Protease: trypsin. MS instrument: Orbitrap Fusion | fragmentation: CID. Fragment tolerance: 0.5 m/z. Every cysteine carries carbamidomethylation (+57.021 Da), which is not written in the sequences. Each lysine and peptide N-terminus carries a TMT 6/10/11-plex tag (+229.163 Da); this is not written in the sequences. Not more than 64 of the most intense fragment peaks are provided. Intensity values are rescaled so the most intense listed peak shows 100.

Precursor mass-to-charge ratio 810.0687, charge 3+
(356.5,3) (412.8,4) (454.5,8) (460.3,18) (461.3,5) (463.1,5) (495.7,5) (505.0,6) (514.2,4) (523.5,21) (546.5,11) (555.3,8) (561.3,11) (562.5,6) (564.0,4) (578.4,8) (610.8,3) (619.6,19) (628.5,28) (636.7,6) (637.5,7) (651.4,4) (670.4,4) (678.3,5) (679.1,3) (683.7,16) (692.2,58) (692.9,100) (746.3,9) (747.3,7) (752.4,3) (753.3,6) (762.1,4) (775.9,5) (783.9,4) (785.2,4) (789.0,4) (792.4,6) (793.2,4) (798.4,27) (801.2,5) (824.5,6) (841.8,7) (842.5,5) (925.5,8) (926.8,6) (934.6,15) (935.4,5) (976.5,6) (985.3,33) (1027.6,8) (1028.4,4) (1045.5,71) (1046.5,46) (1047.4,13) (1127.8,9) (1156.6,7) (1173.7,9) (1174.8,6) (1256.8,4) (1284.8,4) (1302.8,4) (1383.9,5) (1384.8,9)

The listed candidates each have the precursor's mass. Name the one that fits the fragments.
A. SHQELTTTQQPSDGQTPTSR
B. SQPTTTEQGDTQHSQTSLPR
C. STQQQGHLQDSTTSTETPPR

(A)

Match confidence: very strong
Identified fragments:
y10	1045.5
b10++	692.2
y10 isotope	1046.5
b16++	985.3
b9++	628.5
y10++	523.5
y4	460.3
b10-H2O++	683.7
b15++	934.6
y5	561.3
b19++ or b8	1127.8
y13-H2O	1384.8
y11	1173.7
y7	746.3
b2 or b6-H2O++	454.5
y11 isotope	1174.8
b5	824.5
b10	1383.9
y4 isotope	461.3
y12++	651.4
b5++	412.8
y14++	752.4